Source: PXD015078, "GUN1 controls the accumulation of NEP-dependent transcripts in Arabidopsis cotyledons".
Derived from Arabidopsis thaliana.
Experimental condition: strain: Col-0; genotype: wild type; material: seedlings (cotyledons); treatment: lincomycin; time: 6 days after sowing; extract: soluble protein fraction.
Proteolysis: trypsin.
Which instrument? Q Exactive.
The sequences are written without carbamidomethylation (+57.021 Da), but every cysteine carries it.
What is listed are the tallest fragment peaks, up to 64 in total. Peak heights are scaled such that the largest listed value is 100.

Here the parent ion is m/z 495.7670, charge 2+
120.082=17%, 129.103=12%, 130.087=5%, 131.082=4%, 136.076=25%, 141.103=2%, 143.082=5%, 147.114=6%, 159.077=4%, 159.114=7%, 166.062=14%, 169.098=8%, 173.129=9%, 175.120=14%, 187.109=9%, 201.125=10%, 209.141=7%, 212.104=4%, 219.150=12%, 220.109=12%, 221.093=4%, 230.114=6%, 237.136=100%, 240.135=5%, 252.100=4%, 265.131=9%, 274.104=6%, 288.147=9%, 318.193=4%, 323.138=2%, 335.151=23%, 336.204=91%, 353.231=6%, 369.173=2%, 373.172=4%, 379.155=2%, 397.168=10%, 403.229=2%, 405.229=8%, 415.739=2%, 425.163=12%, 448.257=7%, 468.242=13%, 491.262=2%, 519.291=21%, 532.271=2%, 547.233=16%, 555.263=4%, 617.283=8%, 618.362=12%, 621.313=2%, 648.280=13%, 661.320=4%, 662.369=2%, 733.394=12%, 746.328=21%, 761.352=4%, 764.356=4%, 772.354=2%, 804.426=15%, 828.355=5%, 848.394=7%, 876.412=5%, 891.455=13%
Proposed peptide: VSADVAATTR
Probability correct: 99%
Also possible: -
Formula: C40H71N13O16
Theoretical neutral mass: 989.5142 Da
Matched intensity: 18%
Bonds covered: 7 of 9
Source protein: Triosephosphate isomerase, cytosolic (CTIMC, P48491)
Protein's organism: Arabidopsis thaliana
Precursor neutral mass: 989.519 Da
Interpreted peaks: 519.291: y5; 804.426: y8; 175.120: y1; 891.455: y9; 733.394: y7; 618.362: y6; 187.109: b2; 169.098: b2-H2O; 159.114: a2; 448.257: y4; 240.135: b3-H2O; 373.172: b4